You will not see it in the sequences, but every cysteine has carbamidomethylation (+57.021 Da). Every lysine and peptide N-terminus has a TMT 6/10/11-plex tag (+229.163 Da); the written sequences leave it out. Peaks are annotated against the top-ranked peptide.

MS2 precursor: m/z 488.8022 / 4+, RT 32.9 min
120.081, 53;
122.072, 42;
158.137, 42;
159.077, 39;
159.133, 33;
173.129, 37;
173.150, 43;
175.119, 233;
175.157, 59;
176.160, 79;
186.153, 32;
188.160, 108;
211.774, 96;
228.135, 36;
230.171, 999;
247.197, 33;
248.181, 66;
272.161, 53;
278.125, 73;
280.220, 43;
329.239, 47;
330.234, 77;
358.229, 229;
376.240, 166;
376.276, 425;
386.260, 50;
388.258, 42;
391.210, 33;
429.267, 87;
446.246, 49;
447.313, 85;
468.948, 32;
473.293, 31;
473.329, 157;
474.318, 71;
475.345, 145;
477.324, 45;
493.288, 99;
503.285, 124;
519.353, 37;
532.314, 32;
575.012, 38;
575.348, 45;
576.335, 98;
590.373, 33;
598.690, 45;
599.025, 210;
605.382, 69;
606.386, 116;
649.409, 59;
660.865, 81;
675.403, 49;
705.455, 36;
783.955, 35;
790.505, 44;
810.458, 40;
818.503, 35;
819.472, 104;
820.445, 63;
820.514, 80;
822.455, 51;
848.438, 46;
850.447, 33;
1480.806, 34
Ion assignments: 376.276 -> y1; 475.345 -> y2; 590.373 -> y3; 474.318 -> y4²⁺; 575.348 -> y6²⁺; 503.285 -> b5²⁺; 493.288 -> b7³⁺; 230.171 -> intact tag
Match: KSESDKDVK
ID confidence: firm, 99%
Could also be: none in contention
PTMs: only the fixed ones; Elemental formula: C74[13C]16H154N16[15N]4O26; Intensity explained: 34%

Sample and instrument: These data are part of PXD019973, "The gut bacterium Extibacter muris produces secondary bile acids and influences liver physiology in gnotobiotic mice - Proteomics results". The sample under study is from Mus musculus. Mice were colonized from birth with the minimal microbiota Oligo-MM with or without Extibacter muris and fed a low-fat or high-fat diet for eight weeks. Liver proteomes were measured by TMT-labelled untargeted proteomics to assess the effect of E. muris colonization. Sample conditions: material: liver. Digestion: trypsin. Measurements were performed with Q Exactive HF as the instrument.